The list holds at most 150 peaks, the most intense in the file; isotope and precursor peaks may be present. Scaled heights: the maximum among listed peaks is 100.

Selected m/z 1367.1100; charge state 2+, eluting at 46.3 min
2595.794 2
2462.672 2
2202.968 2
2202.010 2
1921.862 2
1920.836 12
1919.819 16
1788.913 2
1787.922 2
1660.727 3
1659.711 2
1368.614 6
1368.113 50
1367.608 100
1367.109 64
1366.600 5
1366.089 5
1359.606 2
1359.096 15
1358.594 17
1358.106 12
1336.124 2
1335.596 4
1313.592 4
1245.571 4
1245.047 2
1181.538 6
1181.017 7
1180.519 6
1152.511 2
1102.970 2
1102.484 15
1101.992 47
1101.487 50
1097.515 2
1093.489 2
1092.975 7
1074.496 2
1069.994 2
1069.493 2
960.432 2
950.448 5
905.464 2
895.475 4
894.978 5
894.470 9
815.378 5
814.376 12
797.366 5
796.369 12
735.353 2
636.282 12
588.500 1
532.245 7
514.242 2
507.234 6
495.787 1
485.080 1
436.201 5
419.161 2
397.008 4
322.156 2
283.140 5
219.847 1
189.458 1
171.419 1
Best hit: MIEGTPGQPYGGTMSEFNTVEANM[+15.9949]R, probability 0.99
Formula: C114H177N31O41S3
Calculated mass: 2732.1880 Da
Explained intensity: 82%
Bond coverage: 13 of 24
Organism: Homo sapiens
Assigned peaks: 283.14 [internal-PGQ]; 322.16 [y2]; 436.20 [y3]; 507.23 [y4]; 514.24 [b5-H2O]; 532.25 [b5]; 636.28 [y5]; 735.35 [y6]; 796.37 [b8-H2O]; 797.37 [b8-H2O M+1]; 814.38 [b8]; 815.38 [b8 M+1]; 950.45 [y8]; 960.43 [y17^2]; 1069.49 [y20-CH4SO^2]; 1069.99 [y20-CH4SO^2 M+1]; 1074.50 [b10]; 1092.98 [y20-NH3^2]; 1097.52 [y9]; 1101.49 [y20^2]; 1101.99 [y20^2 M+1]; 1102.48 [y20^2 M+2]; 1180.52 [y22^2]; 1181.02 [y22^2 M+1]; 1245.05 [y23^2]; 1313.59 [y11]; 1358.11 [parent-H2O^2]; 1367.11 [parent^2]; 1367.61 [parent^2 M+1]; 1368.11 [parent^2 M+2]; 1368.61 [parent^2 M+3]; 1659.71 [y15]; 1660.73 [y15 M+1]; 1919.82 [y17]; 1920.84 [y17 M+1]; 2202.01 [y20]

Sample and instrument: organism=Homo sapiens. Tandem mass spectra were obtained by HCD.